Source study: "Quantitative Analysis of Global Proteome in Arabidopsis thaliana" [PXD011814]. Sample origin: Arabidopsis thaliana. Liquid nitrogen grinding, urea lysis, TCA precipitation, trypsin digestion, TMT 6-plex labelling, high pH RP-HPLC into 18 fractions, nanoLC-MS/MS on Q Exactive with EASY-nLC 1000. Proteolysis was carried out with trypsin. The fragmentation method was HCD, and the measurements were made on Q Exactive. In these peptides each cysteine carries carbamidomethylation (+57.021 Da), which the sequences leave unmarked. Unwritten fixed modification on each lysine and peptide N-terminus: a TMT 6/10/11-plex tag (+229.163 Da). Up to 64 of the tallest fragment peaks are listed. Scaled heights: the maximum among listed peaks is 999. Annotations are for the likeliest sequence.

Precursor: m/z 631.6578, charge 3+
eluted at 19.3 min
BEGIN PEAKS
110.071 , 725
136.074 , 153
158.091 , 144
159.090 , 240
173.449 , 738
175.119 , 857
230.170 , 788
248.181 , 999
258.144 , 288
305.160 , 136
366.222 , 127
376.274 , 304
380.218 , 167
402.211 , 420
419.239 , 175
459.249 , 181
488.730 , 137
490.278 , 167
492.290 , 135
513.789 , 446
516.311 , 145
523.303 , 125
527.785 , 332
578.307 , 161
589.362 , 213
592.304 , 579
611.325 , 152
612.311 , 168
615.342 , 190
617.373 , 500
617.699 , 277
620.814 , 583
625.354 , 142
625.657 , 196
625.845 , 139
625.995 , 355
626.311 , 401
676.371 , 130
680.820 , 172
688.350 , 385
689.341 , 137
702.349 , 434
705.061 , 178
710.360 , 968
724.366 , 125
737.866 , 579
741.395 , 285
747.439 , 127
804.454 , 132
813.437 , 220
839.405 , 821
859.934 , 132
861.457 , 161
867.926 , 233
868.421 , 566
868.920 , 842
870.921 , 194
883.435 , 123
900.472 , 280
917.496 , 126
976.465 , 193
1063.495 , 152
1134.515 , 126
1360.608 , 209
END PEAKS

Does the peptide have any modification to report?
No modifications to list.

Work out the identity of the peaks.
110.071	imm. H
136.074	imm. Y
158.091	y1-NH3
175.119	y1
230.170	whole tag
305.160	y2-NH3
380.218	b4++
402.211	y3-NH3
419.239	y3
459.249	b6++
488.730	y8++
490.278	y4
516.311	b2-NH3
527.785	b7++
592.304	b8++
612.311	b9-NH3++
620.814	b9++
625.657	precursor-H2O+++
625.995	precursor-H2O+++ iso1
680.820	y12++
702.349	b10++
710.360	y6
737.866	b11++
813.437	b5-NH3
839.405	y7
859.934	b13++
900.472	b6-NH3
917.496	b6
976.465	y8
1063.495	y9
1134.515	y10
1360.608	y12

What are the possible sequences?
  FRPEASHEGYAPFR (prob. 0.99)

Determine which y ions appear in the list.
y1, y3, y4, y6, y7, y8, y9, y10 and y12.

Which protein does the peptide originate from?
Protein ESSENTIAL FOR POTEXVIRUS ACCUMULATION 1 (EXA1, Q9FMM3), residues 416 to 429 (other genes whose proteins hold it: 4).